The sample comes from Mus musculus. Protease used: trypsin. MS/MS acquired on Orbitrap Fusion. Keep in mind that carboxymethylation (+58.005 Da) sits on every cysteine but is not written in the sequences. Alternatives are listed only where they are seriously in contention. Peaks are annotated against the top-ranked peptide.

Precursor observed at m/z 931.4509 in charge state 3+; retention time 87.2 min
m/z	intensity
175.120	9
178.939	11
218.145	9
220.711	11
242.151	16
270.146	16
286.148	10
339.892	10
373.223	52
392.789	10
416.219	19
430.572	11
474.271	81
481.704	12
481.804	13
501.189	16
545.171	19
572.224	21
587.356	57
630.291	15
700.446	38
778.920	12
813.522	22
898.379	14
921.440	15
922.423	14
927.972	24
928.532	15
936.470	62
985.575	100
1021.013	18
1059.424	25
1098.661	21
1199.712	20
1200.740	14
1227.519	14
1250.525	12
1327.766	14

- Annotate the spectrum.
  175.120	y1
242.151	int. LQ
270.146	b3-H2O
373.223	y3
416.219	b4
474.271	y4
545.171	int. PGGCGD
587.356	y5
700.446	y6
813.522	y7
921.440	b9
936.470	y18++
985.575	y9
1098.661	y10
1199.712	y11
1327.766	y12

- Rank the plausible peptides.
  SSLQYSSPAPGGCGDQTLGDLLLTPTR
Confidence in the match: confident, 99%